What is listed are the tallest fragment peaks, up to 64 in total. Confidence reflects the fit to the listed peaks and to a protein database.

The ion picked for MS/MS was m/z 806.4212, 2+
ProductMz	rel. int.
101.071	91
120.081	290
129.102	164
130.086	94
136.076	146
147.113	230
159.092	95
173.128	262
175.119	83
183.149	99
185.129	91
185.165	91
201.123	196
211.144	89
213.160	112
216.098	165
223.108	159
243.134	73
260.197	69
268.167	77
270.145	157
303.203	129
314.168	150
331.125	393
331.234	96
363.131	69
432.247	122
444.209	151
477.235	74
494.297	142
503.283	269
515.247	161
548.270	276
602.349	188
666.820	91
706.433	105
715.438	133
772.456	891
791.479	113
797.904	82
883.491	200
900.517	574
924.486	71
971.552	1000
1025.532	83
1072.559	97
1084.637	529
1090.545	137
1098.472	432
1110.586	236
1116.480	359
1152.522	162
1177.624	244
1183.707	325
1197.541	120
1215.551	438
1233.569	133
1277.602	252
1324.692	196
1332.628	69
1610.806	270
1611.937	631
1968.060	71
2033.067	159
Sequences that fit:
* TSVFGDDVVIVAAYR | 90%
Modified residues: none; Chemical formula: C73H114N18O23; Theoretical neutral mass: 1610.8304 Da; Bonds covered: 4 of 14; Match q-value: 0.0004; Residues whose order the peaks leave open: T1-V3, G5-V8, V9-Y14
Explained peaks: 175.119 is y1, 791.479 is y7, 1177.624 is y11, 1324.692 is y12, 270.145 is b3-H2O, 797.904 is parent-NH3^2, 120.081 is immonium F, 136.076 is immonium Y

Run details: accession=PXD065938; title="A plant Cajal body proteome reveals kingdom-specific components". Taxonomy: Nicotiana benthamiana. Enzymatic digestion was performed using trypsin. The peak lists were processed by MaxQuant, which moves fragments of known charge to their 1+ m/z.